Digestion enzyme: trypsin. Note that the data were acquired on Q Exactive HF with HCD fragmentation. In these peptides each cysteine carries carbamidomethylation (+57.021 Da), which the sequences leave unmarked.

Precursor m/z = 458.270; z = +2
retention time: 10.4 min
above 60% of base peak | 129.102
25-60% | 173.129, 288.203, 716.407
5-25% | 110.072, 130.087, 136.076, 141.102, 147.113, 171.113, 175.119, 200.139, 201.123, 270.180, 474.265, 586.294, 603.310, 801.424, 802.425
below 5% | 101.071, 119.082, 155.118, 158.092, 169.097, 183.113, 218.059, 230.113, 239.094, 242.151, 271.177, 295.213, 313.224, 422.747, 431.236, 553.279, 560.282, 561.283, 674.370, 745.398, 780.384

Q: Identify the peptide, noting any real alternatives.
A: AKLEADLR (99%)

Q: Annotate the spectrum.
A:
* 288.203 = y2
* 175.119 = y1
* 603.310 = y5
* 200.139 = b2
* 474.265 = y4
* 295.213 = b3-18
* 183.113 = b2-17
* 158.092 = y1-17
* 271.177 = y2-17
* 313.224 = b3
* 422.747 = y7^2

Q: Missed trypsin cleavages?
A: The number of missed sites is 1: after K2.